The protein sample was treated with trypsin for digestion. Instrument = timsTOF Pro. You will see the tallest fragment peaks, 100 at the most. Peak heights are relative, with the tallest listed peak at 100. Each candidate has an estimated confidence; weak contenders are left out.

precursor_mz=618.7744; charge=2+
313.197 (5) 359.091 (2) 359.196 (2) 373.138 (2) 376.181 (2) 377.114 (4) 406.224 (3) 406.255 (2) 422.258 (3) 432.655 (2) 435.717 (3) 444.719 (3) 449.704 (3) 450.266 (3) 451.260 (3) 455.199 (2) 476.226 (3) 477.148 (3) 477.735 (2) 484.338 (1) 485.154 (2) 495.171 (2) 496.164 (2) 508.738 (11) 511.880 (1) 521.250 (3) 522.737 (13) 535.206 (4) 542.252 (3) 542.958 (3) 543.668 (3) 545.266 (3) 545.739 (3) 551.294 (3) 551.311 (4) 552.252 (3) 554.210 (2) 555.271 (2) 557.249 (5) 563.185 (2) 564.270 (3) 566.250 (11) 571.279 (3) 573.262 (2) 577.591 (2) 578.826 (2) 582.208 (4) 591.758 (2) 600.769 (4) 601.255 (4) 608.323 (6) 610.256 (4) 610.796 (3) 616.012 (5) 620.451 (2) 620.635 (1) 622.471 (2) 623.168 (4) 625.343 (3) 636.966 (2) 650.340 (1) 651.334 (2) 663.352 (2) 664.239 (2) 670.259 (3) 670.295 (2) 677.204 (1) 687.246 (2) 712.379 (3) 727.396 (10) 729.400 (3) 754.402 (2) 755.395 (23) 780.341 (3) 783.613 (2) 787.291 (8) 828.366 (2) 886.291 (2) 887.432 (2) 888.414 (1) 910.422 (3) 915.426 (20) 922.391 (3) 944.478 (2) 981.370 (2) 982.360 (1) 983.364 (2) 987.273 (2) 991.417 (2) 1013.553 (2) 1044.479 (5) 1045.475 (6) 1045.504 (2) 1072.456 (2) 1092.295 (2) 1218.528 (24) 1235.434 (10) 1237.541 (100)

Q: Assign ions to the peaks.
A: 313.197: b3 | 377.114: int C[Carbamidomethyl]ES | 449.704: b8-NH3^2 | 522.737: b9^2 | 551.311: b5 | 557.249: b10-H2O^2 | 566.250: b10^2 | 608.323: b6 | 610.256: precursor-NH3^2 | 727.396: a7 | 755.395: b7 | 787.291: y7 | 887.432: a8 | 915.426: b8 | 981.370: y9 | 1044.479: b9 | 1045.475: b9 iso1

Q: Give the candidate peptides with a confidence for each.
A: RVGHTGFC[Carbamidomethyl]ESS
Reliability: secure

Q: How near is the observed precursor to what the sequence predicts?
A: The deviation from the calculated m/z of 618.7749 is -0.9 ppm.

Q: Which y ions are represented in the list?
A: y7 and y9.